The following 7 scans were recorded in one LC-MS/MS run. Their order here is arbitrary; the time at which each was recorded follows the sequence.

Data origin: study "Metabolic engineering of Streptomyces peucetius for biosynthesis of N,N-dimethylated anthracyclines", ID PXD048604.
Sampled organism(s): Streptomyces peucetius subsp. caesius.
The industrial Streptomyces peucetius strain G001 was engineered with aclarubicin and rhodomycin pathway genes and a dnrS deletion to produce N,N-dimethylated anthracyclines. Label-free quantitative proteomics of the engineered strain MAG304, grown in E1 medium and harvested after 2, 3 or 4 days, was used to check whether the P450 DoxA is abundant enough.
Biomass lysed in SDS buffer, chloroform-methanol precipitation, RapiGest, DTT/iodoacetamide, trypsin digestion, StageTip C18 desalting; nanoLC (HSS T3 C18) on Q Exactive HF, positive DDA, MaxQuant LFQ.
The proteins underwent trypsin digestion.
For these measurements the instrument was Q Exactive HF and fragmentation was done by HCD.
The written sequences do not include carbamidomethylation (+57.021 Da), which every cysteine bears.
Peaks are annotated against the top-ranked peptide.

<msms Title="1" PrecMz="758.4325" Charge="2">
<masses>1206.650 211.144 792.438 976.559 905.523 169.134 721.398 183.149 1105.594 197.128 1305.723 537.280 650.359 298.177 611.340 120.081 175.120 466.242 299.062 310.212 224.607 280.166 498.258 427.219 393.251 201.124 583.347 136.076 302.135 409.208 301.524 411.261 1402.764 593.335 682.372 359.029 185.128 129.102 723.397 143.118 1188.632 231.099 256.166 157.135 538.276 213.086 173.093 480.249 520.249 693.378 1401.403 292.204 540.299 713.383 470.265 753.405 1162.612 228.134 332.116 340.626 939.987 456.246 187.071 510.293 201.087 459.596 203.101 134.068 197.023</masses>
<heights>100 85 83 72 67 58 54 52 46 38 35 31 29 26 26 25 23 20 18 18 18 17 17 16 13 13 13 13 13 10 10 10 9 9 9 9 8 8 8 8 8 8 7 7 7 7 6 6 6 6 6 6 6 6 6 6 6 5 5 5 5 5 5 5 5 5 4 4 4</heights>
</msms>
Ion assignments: [(175.120, "y1 +R"), (466.242, "y4 +GSF"), (537.280, "y5 +A"), (650.359, "y6 +L"), (721.398, "y7 +A"), (792.438, "y8 +A"), (905.523, "y9 +L"), (976.559, "y10 +A"), (1105.594, "y11 +E"), (1206.650, "y12 +T"), (1305.723, "y13 +V"), (1402.764, "y14 +P"), (211.144, "b2 +LP"), (310.212, "b3 +V"), (411.261, "b4 +T"), (540.299, "b5 +E"), (611.340, "b6 +A"), (520.249, "y5-NH3"), (1188.632, "y12-H2O"), (693.378, "y14-NH3++"), (292.204, "b3-H2O"), (393.251, "b4-H2O"), (593.335, "b6-H2O"), (183.149, "a2"), (583.347, "a6"), (157.135, "int AL-CO"), (169.134, "int PV-CO"), (173.093, "int EA-CO"), (185.128, "int AL"), (197.128, "int PV"), (201.087, "int EA"), (201.124, "int VT"), (203.101, "int TE-CO"), (213.086, "int TE-H2O"), (231.099, "int TE"), (256.166, "int ALA"), (280.166, "int PVT-H2O"), (298.177, "int PVT"), (302.135, "int TEA"), (427.219, "int PVTE"), (498.258, "int PVTEA"), (120.081, "imm. F")]
Peptide candidates:
* LPVTEALAALAGSFR 99%
RT (min): 67.5

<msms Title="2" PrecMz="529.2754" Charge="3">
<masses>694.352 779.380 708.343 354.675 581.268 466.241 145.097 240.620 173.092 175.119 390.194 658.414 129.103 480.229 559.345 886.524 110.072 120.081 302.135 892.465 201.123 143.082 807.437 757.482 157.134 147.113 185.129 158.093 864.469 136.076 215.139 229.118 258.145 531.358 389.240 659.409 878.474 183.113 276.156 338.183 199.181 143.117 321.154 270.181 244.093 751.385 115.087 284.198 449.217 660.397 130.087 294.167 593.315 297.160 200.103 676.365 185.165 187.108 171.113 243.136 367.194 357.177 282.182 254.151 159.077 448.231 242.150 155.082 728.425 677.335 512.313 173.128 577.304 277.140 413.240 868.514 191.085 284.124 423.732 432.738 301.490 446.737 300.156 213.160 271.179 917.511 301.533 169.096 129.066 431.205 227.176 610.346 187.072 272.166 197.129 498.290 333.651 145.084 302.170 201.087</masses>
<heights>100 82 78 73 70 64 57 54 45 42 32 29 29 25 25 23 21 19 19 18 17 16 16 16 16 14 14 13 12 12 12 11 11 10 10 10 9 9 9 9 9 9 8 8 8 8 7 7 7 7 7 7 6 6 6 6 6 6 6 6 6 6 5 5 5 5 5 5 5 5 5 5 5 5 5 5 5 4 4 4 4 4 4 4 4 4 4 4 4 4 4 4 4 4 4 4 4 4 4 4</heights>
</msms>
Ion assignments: [(175.119, "y1 +R"), (338.183, "y2 +Y"), (466.241, "y3 +Q"), (581.268, "y4 +D"), (694.352, "y5 +L"), (807.437, "y6 +I"), (878.474, "y7 +A"), (294.167, "b2 +HR"), (480.229, "b4 +AD"), (240.620, "b4++"), (593.315, "b5 +I"), (297.160, "b5++"), (708.343, "b6 +D"), (354.675, "b6++"), (779.380, "b7 +A"), (390.194, "b7++"), (892.465, "b8 +I"), (446.737, "b8++"), (158.093, "y1-NH3"), (321.154, "y2-NH3"), (448.231, "y3-H2O"), (449.217, "y3-NH3"), (276.156, "b2-H2O"), (277.140, "b2-NH3"), (751.385, "a7"), (864.469, "a8"), (157.134, "int AI-CO"), (159.077, "int AD-CO"), (185.129, "int AI"), (187.072, "int AD"), (199.181, "int IL-CO"), (201.123, "int DI-CO"), (227.176, "int IL"), (229.118, "int DI"), (244.093, "int DQ"), (300.156, "int ADI"), (357.177, "int LDQ"), (413.240, "int IDAI"), (110.072, "imm. H"), (136.076, "imm. Y")]
Peptide candidates:
* HRADIDAILDQYR 99%
RT (min): 43.4

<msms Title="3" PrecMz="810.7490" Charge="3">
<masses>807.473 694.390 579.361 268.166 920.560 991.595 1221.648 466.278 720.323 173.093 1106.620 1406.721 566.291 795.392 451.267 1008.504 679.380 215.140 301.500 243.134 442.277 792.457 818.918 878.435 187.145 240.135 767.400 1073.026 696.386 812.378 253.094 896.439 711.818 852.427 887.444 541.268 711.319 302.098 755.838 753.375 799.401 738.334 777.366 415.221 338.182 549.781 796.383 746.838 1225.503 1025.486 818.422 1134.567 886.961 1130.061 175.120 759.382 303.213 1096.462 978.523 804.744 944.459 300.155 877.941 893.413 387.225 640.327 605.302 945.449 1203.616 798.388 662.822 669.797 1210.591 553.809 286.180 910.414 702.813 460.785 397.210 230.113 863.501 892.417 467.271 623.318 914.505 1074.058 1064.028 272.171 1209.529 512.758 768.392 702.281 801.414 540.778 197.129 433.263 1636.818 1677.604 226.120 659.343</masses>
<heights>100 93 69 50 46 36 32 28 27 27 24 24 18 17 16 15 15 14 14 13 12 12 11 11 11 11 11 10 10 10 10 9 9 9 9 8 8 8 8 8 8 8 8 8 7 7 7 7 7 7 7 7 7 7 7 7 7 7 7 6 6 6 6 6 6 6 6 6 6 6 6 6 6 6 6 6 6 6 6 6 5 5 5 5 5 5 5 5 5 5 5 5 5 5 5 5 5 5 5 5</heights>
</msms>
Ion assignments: [(303.213, "y2 +RK"), (466.278, "y3 +Y"), (579.361, "y4 +I"), (694.390, "y5 +D"), (807.473, "y6 +L"), (920.560, "y7 +L"), (460.785, "y7++"), (991.595, "y8 +A"), (1106.620, "y9 +D"), (553.809, "y9++"), (1221.648, "y10 +D"), (1406.721, "y12 +GQ"), (818.422, "y14++ +TQ"), (886.961, "y15++ +H"), (944.459, "y16++ +D"), (1008.504, "y17++ +K"), (1073.026, "y18++ +E"), (173.093, "b2 +AT"), (286.180, "b3 +L"), (415.221, "b4 +E"), (795.392, "b7 +KDH"), (896.439, "b8 +T"), (512.758, "b9++ +Q"), (541.268, "b10++ +G"), (605.302, "b11++ +Q"), (662.822, "b12++ +D"), (720.323, "b13++ +D"), (755.838, "b14++ +A"), (812.378, "b15++ +L"), (1203.616, "y10-H2O"), (759.382, "y13-NH3++"), (877.941, "y15-H2O++"), (1064.028, "y18-H2O++"), (268.166, "b3-H2O"), (397.210, "b4-H2O"), (640.327, "b6-H2O"), (878.435, "b8-H2O"), (711.319, "b13-H2O++"), (711.818, "b13-NH3++"), (746.838, "b14-H2O++"), (387.225, "a4"), (767.400, "a7"), (804.744, "parent-H2O+++"), (187.145, "int TL-CO"), (197.129, "int TL-H2O"), (215.140, "int TL"), (230.113, "int TQ"), (243.134, "int LE"), (253.094, "int DH"), (300.155, "int DAL"), (302.098, "int DDA"), (818.918, "y14++ 13C")]
Peptide candidates:
* ATLEKDHTQGQDDALLDIYRK 99%
RT (min): 37.5

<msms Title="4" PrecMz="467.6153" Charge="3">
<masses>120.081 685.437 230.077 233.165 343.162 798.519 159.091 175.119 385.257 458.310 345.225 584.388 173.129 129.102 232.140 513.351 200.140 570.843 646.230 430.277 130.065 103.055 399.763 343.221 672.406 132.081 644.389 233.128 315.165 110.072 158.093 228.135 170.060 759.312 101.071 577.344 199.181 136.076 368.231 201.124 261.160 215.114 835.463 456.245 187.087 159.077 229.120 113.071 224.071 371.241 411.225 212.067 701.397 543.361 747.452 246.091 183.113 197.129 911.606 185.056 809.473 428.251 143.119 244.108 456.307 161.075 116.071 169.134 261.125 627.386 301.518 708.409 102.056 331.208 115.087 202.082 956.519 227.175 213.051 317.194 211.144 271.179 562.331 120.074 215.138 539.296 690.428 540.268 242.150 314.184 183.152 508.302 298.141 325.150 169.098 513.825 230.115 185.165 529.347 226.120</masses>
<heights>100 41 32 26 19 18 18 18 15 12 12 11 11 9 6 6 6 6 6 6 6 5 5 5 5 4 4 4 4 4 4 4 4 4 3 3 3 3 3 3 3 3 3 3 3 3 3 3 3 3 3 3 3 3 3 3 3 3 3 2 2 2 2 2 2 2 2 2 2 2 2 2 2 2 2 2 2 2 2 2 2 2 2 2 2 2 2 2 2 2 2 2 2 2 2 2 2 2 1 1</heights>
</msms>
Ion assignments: [(175.119, "y1 +R"), (385.257, "y3 +PL"), (513.351, "y4 +K"), (584.388, "y5 +A"), (685.437, "y6 +T"), (343.221, "y6++"), (798.519, "y7 +I"), (399.763, "y7++"), (911.606, "y8 +L"), (456.307, "y8++"), (570.843, "y10++ +DN"), (627.386, "y11++ +L"), (261.160, "b2 +FL"), (158.093, "y1-NH3"), (271.179, "y2-NH3"), (368.231, "y3-NH3"), (562.331, "y10-NH3++"), (233.165, "a2"), (183.152, "int PL-CO"), (197.129, "int IT-H2O"), (199.181, "int LI-CO"), (200.140, "int AK"), (201.124, "int LD-CO"), (202.082, "int DN-CO"), (211.144, "int PL"), (215.138, "int IT"), (227.175, "int LI"), (228.135, "int NL"), (229.120, "int LD"), (230.077, "int DN"), (343.162, "int LDN"), (456.245, "int LDNL"), (120.081, "imm. F")]
Peptide candidates:
* FLDNLITAKPLR 99%
Probable co-eluting peptide: KDDDGDIWLLGR [z=3] - y2 232.140, y3 345.225, y4 458.310, y5 644.389, b6 646.230, b7 759.312
RT (min): 50.5

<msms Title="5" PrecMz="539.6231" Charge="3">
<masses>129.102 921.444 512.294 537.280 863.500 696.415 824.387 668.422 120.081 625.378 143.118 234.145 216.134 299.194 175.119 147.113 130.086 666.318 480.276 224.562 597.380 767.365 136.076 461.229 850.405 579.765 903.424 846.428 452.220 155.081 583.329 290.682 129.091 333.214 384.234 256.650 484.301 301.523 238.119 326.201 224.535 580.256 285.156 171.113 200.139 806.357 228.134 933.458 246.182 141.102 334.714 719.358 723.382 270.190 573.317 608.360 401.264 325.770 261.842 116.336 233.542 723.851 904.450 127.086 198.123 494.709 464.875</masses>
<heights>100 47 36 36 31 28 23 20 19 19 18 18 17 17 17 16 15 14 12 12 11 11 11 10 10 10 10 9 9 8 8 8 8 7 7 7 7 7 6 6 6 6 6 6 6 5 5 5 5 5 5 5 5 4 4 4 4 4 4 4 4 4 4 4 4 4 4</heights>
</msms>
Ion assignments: [(175.119, "y1 +R"), (537.280, "y5"), (666.318, "y6 +E"), (767.365, "y7 +T"), (824.387, "y8 +G"), (921.444, "y9 +P"), (461.229, "y9++"), (270.190, "b2 +LR"), (384.234, "b3 +N"), (512.294, "b4 +Q"), (256.650, "b4++"), (625.378, "b5 +I"), (696.415, "b6 +A"), (903.424, "y9-H2O"), (452.220, "y9-H2O++"), (127.086, "b2-NH3++"), (608.360, "b5-NH3"), (484.301, "a4"), (597.380, "a5"), (668.422, "a6"), (120.081, "imm. F")]
Peptide candidates:
* LRNQIAPGTEGGFTR 99%
RT (min): 29.8

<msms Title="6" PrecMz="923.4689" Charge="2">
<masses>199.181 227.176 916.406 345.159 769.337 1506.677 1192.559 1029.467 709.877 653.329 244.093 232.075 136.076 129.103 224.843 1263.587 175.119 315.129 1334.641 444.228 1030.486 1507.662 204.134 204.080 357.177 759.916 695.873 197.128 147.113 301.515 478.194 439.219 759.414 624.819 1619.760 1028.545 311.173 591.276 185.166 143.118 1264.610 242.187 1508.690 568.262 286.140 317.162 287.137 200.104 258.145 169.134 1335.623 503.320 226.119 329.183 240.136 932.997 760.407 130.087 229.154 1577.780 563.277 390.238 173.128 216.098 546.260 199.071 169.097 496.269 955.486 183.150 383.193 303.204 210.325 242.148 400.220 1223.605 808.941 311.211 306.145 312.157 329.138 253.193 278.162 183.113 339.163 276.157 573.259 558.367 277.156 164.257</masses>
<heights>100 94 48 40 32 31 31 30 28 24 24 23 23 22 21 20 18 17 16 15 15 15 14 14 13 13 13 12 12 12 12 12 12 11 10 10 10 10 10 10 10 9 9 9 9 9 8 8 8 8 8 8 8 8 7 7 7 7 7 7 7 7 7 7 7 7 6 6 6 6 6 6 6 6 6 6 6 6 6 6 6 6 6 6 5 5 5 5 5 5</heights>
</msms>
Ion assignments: [(147.113, "y1 +K"), (276.157, "y2 +E"), (439.219, "y3 +Y"), (568.262, "y4 +E"), (769.337, "y6 +SN"), (916.406, "y7 +F"), (1192.559, "y9 +YL"), (1263.587, "y10 +A"), (1506.677, "y13 +DGA"), (1619.760, "y14 +L"), (227.176, "b2 +IL"), (129.103, "y1-H2O"), (130.087, "y1-NH3"), (258.145, "y2-H2O"), (199.181, "a2"), (200.104, "int GAA"), (244.093, "int DGA"), (286.140, "int LDG"), (306.145, "int AAY"), (315.129, "int DGAA"), (357.177, "int LDGA"), (478.194, "int FSNE"), (136.076, "imm. Y")]
Peptide candidates:
* ILLDGAAYLFSNEYEK 99%
RT (min): 61.0

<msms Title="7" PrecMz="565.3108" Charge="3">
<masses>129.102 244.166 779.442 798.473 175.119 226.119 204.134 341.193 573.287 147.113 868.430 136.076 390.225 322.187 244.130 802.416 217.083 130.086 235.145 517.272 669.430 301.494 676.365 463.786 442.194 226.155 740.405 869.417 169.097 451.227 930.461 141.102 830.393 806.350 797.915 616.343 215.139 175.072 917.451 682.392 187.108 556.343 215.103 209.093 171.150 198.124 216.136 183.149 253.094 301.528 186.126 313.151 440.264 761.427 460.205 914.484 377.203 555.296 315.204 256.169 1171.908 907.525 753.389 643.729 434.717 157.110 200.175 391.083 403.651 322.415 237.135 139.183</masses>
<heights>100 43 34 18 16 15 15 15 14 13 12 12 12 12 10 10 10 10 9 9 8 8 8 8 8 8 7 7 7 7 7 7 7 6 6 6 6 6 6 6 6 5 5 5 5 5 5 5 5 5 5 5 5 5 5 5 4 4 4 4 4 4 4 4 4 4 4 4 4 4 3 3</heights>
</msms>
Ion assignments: [(147.113, "y1 +K"), (204.134, "y2 +G"), (341.193, "y3 +H"), (440.264, "y4 +V"), (682.392, "y6 +LE"), (779.442, "y7 +P"), (390.225, "y7++"), (676.365, "y12++"), (740.405, "y13++ +K"), (215.103, "b2 +VD"), (129.102, "y1-H2O"), (130.086, "y1-NH3"), (186.126, "y2-H2O"), (761.427, "y7-H2O"), (187.108, "a2"), (315.204, "a3"), (460.205, "int DKSE")]
Peptide candidates:
* VDKSELDKPLEVHGK 99%
RT (min): 25.9